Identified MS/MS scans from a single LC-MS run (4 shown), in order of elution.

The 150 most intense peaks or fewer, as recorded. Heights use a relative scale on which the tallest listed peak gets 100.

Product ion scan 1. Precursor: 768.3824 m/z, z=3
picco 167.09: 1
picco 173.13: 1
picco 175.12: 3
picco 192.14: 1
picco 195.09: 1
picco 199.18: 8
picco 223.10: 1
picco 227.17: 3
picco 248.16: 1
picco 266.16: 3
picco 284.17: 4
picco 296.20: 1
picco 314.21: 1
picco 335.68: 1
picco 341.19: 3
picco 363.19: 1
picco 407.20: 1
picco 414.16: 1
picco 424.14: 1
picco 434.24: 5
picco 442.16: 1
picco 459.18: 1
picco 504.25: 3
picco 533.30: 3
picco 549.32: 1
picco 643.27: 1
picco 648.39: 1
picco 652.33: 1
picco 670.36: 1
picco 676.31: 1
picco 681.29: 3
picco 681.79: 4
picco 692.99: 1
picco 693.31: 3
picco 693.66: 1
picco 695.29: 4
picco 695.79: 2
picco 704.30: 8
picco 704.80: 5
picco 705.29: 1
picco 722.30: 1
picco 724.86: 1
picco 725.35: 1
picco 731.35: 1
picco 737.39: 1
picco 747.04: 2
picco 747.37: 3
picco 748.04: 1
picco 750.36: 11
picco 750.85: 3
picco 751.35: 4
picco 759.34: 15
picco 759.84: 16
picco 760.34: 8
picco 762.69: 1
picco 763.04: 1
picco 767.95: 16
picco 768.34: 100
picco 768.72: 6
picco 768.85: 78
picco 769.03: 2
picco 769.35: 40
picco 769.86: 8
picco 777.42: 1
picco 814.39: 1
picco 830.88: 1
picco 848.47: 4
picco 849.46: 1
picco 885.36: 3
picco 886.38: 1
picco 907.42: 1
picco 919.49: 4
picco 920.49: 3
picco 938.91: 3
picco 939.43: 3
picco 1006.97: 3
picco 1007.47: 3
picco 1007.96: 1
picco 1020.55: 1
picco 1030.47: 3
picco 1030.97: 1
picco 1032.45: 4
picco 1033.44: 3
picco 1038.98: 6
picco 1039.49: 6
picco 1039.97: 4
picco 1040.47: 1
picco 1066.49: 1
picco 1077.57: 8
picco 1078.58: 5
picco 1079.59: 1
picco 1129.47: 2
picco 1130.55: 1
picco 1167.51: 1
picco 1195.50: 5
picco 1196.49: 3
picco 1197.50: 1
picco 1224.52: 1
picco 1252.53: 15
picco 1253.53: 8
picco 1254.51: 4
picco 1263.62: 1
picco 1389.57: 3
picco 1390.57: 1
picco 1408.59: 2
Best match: LLSLSEKTEEQNNM[Oxidation]HVASTR, 90%
Formula: C94H159N29O36S
Bonds covered: 9 of 19
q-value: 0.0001
Peak assignments:
| m/z | ion |
|---|---|
| 175.12 | y1 +R |
| 363.19 | y3 +ST |
| 434.24 | y4 +A |
| 533.30 | y5 +V |
| 670.36 | y6 +H |
| 335.68 | y6^2+ |
| 830.88 | y14^2+ |
| 938.91 | y16^2+ +SE |
| 1038.98 | y18^2+ +SL |
| 692.99 | y18^3+ |
| 227.17 | b2 +LL |
| 314.21 | b3 +S |
| 643.27 | y11-NH3^2+ |
| 886.38 | y15-H2O^2+ |
| 1006.97 | y18-CH4SO^2+ |
| 1030.47 | y18-NH3^2+ |
| 296.20 | b3-H2O |
| 199.18 | a2 |
| 747.04 | parent-CH4SO^3+ |
| 762.69 | parent-NH3^3+ |
| 747.37 | parent-CH4SO^3+ M+1 |
| 1007.47 | y18-CH4SO^2+ M+1 |
| 1030.97 | y18-NH3^2+ M+1 |
| 1039.49 | y18^2+ M+1 |
Likely also present: SYRGEEYFYGHK (2+, m/z 768.35): y2 284.17, y3 341.19, b3 407.20, y4 504.25, b6 722.30, b7 885.36, b9 1195.50, b11 1389.57

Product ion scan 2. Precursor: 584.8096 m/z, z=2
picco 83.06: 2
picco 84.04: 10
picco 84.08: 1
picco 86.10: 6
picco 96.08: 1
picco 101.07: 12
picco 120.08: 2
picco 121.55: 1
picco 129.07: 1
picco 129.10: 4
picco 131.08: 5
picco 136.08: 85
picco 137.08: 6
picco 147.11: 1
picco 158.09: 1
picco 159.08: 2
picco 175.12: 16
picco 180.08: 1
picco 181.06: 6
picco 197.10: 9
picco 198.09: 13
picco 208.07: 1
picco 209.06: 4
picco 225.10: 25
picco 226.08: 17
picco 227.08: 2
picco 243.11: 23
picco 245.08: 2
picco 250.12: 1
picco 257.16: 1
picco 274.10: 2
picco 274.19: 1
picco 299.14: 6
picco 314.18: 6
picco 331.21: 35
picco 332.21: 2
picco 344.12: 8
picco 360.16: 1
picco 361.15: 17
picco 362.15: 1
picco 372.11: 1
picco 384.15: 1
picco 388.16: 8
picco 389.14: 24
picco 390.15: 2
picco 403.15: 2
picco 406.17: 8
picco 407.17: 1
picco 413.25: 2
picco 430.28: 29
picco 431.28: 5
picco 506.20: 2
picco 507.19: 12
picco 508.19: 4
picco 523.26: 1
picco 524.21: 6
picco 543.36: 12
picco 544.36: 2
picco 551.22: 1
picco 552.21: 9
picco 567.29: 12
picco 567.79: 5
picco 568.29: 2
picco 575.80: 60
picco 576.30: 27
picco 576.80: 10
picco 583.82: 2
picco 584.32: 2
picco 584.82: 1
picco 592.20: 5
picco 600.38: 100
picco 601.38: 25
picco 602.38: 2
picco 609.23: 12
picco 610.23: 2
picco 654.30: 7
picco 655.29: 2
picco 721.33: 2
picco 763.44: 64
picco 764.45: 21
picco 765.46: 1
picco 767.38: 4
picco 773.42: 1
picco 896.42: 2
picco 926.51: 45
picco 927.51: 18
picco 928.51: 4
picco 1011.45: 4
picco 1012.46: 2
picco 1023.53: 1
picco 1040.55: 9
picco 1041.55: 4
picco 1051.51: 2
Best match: QNYYGLVGVR, 99%
Formula: C53H81N15O15
Bonds covered: 9 of 9
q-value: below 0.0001
Species: Nasonia vitripennis
Peak assignments:
| m/z | ion |
|---|---|
| 175.12 | y1 +R |
| 274.19 | y2 +V |
| 331.21 | y3 +G |
| 430.28 | y4 +V |
| 543.36 | y5 +L |
| 600.38 | y6 +G |
| 763.44 | y7 +Y |
| 926.51 | y8 +Y |
| 1040.55 | y9 +N |
| 243.11 | b2 +QN |
| 406.17 | b3 +Y |
| 158.09 | y1-NH3 |
| 257.16 | y2-NH3 |
| 314.18 | y3-NH3 |
| 413.25 | y4-NH3 |
| 1023.53 | y9-NH3 |
| 225.10 | b2-H2O |
| 226.08 | b2-NH3 |
| 388.16 | b3-H2O |
| 389.14 | b3-NH3 |
| 551.22 | b4-H2O |
| 552.21 | b4-NH3 |
| 609.23 | b5-NH3 |
| 721.33 | b6-H2O |
| 101.07 | a1 |
| 575.80 | parent-H2O^2+ |
| 384.15 | internal YYG |
| 84.04 | imm Q-NH3 |
| 86.10 | imm L/I |
| 136.08 | imm Y |
| 137.08 | imm Y M+1 |
| 227.08 | b2-NH3 M+1 |
| 332.21 | y3 M+1 |
| 390.15 | b3-NH3 M+1 |
| 407.17 | b3 M+1 |
| 431.28 | y4 M+1 |
| 544.36 | y5 M+1 |
| 576.30 | parent-H2O^2+ M+1 |
| 576.80 | parent-H2O^2+ M+2 |
| 601.38 | y6 M+1 |
| 602.38 | y6 M+2 |
| 610.23 | b5-NH3 M+1 |
| 764.45 | y7 M+1 |
| 765.46 | y7 M+2 |
| 927.51 | y8 M+1 |
| 928.51 | y8 M+2 |
| 1041.55 | y9 M+1 |

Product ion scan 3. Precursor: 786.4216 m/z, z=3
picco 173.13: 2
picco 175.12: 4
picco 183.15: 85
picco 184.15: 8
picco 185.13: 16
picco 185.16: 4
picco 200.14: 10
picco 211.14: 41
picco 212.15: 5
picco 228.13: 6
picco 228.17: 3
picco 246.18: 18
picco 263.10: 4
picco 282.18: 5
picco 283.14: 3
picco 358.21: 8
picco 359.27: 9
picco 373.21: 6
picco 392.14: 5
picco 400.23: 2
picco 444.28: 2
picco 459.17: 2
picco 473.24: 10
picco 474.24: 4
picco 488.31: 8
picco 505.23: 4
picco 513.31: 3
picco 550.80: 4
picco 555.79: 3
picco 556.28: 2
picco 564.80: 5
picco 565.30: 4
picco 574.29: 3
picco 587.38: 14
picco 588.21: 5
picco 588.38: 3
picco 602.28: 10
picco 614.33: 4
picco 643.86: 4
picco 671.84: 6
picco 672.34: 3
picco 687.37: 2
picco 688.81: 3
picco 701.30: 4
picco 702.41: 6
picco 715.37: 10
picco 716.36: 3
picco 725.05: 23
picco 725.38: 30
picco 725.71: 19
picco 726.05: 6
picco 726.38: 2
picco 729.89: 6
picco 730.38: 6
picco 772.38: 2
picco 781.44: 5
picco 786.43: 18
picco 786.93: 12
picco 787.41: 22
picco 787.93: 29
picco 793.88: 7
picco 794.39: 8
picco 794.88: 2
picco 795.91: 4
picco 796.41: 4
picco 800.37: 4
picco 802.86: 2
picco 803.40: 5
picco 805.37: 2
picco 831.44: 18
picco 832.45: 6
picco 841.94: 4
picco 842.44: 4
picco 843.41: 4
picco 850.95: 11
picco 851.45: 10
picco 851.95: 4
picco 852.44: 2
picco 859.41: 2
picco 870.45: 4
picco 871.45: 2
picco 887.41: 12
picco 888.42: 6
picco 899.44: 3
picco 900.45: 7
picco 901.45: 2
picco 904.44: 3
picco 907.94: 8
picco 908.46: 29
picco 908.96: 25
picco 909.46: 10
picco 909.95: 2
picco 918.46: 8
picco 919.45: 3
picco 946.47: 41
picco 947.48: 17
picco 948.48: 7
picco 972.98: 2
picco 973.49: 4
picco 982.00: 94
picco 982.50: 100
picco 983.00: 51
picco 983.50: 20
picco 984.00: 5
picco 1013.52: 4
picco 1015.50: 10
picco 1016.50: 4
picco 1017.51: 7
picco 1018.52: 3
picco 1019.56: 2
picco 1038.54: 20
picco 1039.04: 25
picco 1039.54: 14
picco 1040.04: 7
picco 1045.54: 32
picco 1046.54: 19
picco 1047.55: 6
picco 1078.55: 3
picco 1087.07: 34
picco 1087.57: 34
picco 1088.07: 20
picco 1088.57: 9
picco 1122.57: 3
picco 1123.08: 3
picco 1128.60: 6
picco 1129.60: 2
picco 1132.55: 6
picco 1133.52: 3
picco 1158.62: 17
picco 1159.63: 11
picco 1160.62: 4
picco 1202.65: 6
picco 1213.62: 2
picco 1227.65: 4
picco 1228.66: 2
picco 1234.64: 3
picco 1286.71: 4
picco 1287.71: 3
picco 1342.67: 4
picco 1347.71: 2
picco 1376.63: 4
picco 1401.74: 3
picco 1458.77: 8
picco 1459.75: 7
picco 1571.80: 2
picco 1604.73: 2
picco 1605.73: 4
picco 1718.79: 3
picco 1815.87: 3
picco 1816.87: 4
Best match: LAPIFDELGDKLVDEDVEIVK, 99%
Formula: C107H173N23O36
Bonds covered: 18 of 20
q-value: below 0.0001
Species: Nasonia vitripennis
Peak assignments:
| m/z | ion |
|---|---|
| 246.18 | y2 +VK |
| 359.27 | y3 +I |
| 488.31 | y4 +E |
| 587.38 | y5 +V |
| 702.41 | y6 +D |
| 831.44 | y7 +E |
| 946.47 | y8 +D |
| 1045.54 | y9 +V |
| 1158.62 | y10 +L |
| 1286.71 | y11 +K |
| 643.86 | y11^2+ |
| 1401.74 | y12 +D |
| 1458.77 | y13 +G |
| 729.89 | y13^2+ |
| 850.95 | y15^2+ +EL |
| 908.46 | y16^2+ +D |
| 982.00 | y17^2+ +F |
| 1038.54 | y18^2+ +I |
| 1087.07 | y19^2+ +P |
| 725.05 | y19^3+ |
| 1122.57 | y20^2+ +A |
| 185.13 | b2 +LA |
| 282.18 | b3 +P |
| 228.17 | y2-H2O |
| 841.94 | y15-H2O^2+ |
| 973.49 | y17-NH3^2+ |
| 1078.55 | y19-NH3^2+ |
| 183.15 | internal PI-CO |
| 211.14 | internal PI |
| 263.10 | internal FD |
| 358.21 | internal PIF |
| 392.14 | internal FDE |
| 459.17 | internal VDED |
| 473.24 | internal PIFD |
| 505.23 | internal IFDE |
| 602.28 | internal PIFDE |
| 715.37 | internal PIFDEL |
| 184.15 | internal PI-CO M+1 |
| 212.15 | internal PI M+1 |
| 474.24 | internal PIFD M+1 |
| 588.38 | y5 M+1 |
| 725.38 | y19^3+ M+1 |
| 725.71 | y19^3+ M+2 |
| 726.05 | y19^3+ M+3 |
| 832.45 | y7 M+1 |
| 842.44 | y15-H2O^2+ M+1 |
| 851.45 | y15^2+ M+1 |
| 851.95 | y15^2+ M+2 |
| 908.96 | y16^2+ M+1 |
| 909.46 | y16^2+ M+2 |
| 947.48 | y8 M+1 |
| 948.48 | y8 M+2 |
| 982.50 | y17^2+ M+1 |
| 983.00 | y17^2+ M+2 |
| 983.50 | y17^2+ M+3 |
| 1039.04 | y18^2+ M+1 |
| 1039.54 | y18^2+ M+2 |
| 1040.04 | y18^2+ M+3 |
| 1046.54 | y9 M+1 |
| 1047.55 | y9 M+2 |
| 1087.57 | y19^2+ M+1 |
| 1088.07 | y19^2+ M+2 |
| 1088.57 | y19^2+ M+3 |
| 1123.08 | y20^2+ M+1 |
| 1159.63 | y10 M+1 |
| 1287.71 | y11 M+1 |

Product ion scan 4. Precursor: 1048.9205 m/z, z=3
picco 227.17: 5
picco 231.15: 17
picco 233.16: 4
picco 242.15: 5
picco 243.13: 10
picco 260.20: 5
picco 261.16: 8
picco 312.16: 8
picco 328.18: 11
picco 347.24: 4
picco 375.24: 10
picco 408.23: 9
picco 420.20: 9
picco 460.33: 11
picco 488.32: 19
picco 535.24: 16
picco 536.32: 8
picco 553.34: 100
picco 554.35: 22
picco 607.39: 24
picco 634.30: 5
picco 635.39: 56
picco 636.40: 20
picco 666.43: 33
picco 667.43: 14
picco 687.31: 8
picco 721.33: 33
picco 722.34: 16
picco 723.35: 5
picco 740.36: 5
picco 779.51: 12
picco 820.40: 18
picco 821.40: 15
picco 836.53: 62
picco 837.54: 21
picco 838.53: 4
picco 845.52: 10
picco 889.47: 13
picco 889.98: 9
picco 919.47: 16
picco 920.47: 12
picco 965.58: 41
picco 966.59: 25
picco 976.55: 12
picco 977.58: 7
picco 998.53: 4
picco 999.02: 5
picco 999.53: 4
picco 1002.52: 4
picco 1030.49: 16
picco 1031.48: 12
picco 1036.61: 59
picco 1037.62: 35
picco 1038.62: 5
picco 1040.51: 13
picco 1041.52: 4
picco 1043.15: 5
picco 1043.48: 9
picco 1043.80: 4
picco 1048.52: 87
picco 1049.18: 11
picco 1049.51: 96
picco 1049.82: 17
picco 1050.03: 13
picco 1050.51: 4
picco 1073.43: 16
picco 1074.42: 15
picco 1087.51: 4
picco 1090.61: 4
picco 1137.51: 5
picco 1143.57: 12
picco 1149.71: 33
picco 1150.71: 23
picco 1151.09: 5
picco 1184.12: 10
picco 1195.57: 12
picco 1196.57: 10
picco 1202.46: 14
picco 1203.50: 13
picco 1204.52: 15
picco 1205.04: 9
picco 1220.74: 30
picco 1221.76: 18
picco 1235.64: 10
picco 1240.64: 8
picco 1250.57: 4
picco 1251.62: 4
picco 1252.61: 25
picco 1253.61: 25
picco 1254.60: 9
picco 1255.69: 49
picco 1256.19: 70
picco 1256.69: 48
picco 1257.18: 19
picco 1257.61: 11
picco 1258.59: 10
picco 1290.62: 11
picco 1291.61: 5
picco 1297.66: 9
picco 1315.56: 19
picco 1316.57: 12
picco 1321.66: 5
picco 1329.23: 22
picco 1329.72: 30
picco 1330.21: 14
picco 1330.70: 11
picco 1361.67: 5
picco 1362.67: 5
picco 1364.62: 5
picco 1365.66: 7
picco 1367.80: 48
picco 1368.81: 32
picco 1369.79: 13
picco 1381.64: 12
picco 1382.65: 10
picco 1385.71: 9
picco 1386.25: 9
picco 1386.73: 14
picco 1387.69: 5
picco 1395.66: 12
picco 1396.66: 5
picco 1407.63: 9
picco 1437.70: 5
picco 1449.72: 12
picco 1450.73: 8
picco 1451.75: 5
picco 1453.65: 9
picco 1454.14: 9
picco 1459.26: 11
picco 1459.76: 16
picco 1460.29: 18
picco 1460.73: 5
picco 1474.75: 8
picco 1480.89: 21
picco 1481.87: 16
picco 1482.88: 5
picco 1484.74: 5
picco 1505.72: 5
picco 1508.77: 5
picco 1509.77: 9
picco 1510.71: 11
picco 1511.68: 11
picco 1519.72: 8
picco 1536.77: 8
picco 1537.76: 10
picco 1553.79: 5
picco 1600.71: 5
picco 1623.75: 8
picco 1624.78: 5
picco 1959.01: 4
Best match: KVFLFPLMTEDQSKIFALAEGILPPIAR, 99%
Formula: C149H238N34O38S
Bonds covered: 17 of 27
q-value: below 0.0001
Species: Nasonia vitripennis
Peak assignments:
| m/z | ion |
|---|---|
| 553.34 | y5 |
| 666.43 | y6 +L |
| 779.51 | y7 +I |
| 836.53 | y8 +G |
| 965.58 | y9 +E |
| 1036.61 | y10 +A |
| 1149.71 | y11 +L |
| 1220.74 | y12 +A |
| 1367.80 | y13 +F |
| 1480.89 | y14 +I |
| 1255.69 | y23^2+ |
| 1329.23 | y24^2+ +F |
| 375.24 | b3 +KVF |
| 488.32 | b4 +L |
| 635.39 | b5 +F |
| 845.52 | b7 +PL |
| 1321.66 | b11 |
| 1449.72 | b12 +Q |
| 1536.77 | b13 +S |
| 889.47 | b15^2+ +KI |
| 998.53 | b17^2+ +FA |
| 1090.61 | b19^2+ +LA |
| 536.32 | y5-NH3 |
| 1519.72 | b13-NH3 |
| 347.24 | a3 |
| 460.33 | a4 |
| 607.39 | a5 |
| 227.17 | internal IL |
| 233.16 | internal FL-CO |
| 261.16 | internal FL |
| 408.23 | internal FLF |
| 554.35 | y5 M+1 |
| 636.40 | b5 M+1 |
| 667.43 | y6 M+1 |
| 837.54 | y8 M+1 |
| 838.53 | y8 M+2 |
| 889.98 | b15^2+ M+1 |
| 966.59 | y9 M+1 |
| 1037.62 | y10 M+1 |
| 1038.62 | y10 M+2 |
| 1150.71 | y11 M+1 |
| 1256.19 | y23^2+ M+1 |
| 1256.69 | y23^2+ M+2 |
| 1257.18 | y23^2+ M+3 |
| 1368.81 | y13 M+1 |
| 1450.73 | b12 M+1 |
Likely also present: VLDVAC[Carbamidomethyl]GTGVDSTMLLEEGFEVVSVDASDK (3+, m/z 1048.16): b3 328.18, y4 420.20, y6 634.30, y7 721.33, y8 820.40, y9 919.47, y10 1048.52, b11 1087.51, y11 1195.57, y13 1381.64

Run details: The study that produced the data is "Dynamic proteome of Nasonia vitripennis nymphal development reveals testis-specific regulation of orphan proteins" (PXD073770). The sample is from Nasonia vitripennis. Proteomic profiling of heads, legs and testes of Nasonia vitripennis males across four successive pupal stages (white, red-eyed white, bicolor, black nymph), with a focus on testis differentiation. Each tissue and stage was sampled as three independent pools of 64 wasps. Proteins were digested with trypsin. The mass spectrometer used for acquisition was Q Exactive HF.